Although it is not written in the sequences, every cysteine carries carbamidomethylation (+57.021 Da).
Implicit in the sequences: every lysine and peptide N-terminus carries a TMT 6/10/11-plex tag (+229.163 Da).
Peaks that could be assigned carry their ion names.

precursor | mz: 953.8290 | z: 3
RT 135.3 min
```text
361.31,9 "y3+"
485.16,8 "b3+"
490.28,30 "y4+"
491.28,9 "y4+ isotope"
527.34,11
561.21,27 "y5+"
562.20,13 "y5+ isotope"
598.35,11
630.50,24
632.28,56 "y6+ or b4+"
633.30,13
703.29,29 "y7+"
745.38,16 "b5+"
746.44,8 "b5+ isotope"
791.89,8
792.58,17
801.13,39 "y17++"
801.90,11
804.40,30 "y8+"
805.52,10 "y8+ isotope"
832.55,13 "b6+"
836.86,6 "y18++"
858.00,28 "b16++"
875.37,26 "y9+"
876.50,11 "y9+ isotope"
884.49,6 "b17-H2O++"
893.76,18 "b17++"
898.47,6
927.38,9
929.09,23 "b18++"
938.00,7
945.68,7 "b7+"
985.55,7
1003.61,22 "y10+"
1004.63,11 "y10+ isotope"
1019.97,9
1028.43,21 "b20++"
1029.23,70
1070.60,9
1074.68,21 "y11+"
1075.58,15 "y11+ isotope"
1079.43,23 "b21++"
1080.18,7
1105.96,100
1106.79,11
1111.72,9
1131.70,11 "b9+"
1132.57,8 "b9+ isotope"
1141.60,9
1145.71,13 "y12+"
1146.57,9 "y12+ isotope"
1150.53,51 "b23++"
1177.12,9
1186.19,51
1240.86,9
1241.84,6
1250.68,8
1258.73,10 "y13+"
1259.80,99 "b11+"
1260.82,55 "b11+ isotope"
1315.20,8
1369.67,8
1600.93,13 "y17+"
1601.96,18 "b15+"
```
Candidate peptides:
#1 SPAFLSLGEGAPSSALAAQATAAAEEGR (0.99)
PTMs: only the fixed ones
Elemental formula: C120[13C]4H200N33[15N]O43
Theoretical neutral mass: 2858.4613 Da
Share of listed intensity explained: 65%
Bonds covered: 17 of 27
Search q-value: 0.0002
Species: Paratrimastix pyriformis

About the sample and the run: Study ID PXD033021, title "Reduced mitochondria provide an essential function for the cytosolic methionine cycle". Source species: Paratrimastix pyriformis. Cleavage enzyme: trypsin. Precursors were fragmented using CID; instrument: Orbitrap Fusion. Fragment masses are of low resolution, good to about 0.5 m/z.